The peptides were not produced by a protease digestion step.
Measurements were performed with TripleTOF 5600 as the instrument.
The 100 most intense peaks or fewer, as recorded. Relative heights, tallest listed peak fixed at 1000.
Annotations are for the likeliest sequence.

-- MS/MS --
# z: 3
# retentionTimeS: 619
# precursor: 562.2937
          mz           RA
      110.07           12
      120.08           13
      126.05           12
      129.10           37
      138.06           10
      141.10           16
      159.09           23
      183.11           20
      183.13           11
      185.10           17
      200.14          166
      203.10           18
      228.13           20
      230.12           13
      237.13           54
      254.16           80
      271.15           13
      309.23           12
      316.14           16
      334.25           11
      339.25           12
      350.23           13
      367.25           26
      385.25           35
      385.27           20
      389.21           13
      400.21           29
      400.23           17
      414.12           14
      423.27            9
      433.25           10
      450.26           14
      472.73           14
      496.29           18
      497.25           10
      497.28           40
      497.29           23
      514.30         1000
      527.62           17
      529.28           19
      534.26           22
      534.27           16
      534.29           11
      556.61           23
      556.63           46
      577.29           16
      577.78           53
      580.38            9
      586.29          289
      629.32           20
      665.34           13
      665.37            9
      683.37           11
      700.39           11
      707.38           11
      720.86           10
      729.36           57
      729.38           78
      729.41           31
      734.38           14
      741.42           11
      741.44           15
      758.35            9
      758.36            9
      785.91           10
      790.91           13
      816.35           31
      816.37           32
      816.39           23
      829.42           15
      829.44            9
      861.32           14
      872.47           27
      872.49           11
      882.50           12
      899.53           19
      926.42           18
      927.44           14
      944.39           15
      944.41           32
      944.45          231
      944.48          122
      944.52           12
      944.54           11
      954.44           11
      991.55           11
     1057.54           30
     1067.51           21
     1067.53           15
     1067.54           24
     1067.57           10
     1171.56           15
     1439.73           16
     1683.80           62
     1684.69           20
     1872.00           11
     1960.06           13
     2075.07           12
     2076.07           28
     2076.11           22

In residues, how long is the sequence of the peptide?
13 amino acid residues.

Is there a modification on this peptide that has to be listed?
No, nothing to report.

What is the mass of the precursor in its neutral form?
By the relation M = (m/z − 1.00728) × 3, M is 1683.859 Da.

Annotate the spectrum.
514.30 y4 | 586.29 b9++ | 944.45 y7 | 200.14 a2 | 254.16 internal PR | 729.38 y11++ | 577.78 b9-NH3++ | 556.63 precursor-NH3+++ | 497.28 y4-NH3 | 367.25 internal PRL | 159.09 imm. W | 228.13 b2 | 629.32 y5 | 496.29 y4-H2O | 926.42 y7-H2O | 400.23 y3-NH3 | 577.29 b9-H2O++ | 1439.73 y11-H2O | 741.44 b6 | 472.73 y7++ | 230.12 internal TQ | 665.34 y10++ | 785.91 y12++ | 720.86 y11-NH3++ | 758.36 y6

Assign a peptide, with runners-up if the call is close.
NIKRTQWEDPRLE, probability 99%

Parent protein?
E3 ubiquitin-protein ligase NEDD4 (NEDD4, P46934), residues 914 to 926.

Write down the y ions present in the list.
y4, y5, y6, y7, y10, y11 and y12.